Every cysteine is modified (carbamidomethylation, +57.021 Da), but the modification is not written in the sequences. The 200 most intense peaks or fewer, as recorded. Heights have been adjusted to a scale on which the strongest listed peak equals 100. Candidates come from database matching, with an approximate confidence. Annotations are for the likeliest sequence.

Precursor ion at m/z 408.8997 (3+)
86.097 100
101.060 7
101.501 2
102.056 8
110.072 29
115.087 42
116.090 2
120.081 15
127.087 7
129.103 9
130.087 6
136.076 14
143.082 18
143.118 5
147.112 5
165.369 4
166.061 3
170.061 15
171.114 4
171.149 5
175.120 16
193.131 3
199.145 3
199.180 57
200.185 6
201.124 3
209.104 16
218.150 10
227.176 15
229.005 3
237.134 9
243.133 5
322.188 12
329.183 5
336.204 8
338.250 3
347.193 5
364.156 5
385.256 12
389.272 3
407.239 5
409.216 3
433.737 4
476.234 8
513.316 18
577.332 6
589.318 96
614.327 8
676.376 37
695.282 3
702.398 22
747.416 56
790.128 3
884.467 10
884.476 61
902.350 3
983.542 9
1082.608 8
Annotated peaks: y1 +R (175.120); y3 +PL (385.256); y3++ (193.131); y5 +GA (513.316); y6 +Y (676.376); y7 +A (747.416); y8 +H (884.476); y9 +V (983.542); y10 +V (1082.608); y11++ +A (577.332); b2 +AA (143.082); a2 (115.087); int(AV-CO) (143.118); int(AV) (171.114); int(VV-CO) (171.149); int(VV) (199.145); int(HA) (209.104); int(VH) (237.134); int(VVH) (336.204); int(AVVH) (407.239); L/I immonium (86.097); H immonium (110.072); Y immonium (136.076); a2 isotope (116.090)
Shortlist:
1. AAVVHAYGAPLR, 99%
Calculated monoisotopic mass: 1223.6775 Da
Precursor mass error: -0.2 ppm
Explained intensity: 57%
Backbone bonds with an ion: 9 of 11
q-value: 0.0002
Order not shown by the fragments: G8-A9, P10-L11

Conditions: This sample is of Pseudomonas aeruginosa BWHPSA046 origin. Lysate (1 mg/mL) incubated with CyC32yne 200 µM or DMSO overnight; click reaction with desthiobiotin-PEG3-azide; acetone precipitation; streptavidin enrichment; in-gel trypsin digestion; nanoLC-MS/MS on Q Exactive Plus (HCD). Conditions of this sample: strain: PAO1; material: total cell lysate; extract: streptavidin enrichment of desthiobiotin-clicked proteins. Protein cleavage by trypsin. Spectra from Q Exactive Plus. These are deconvoluted peaks, so an ion of higher charge, the precursor included, can appear at its 1+ m/z.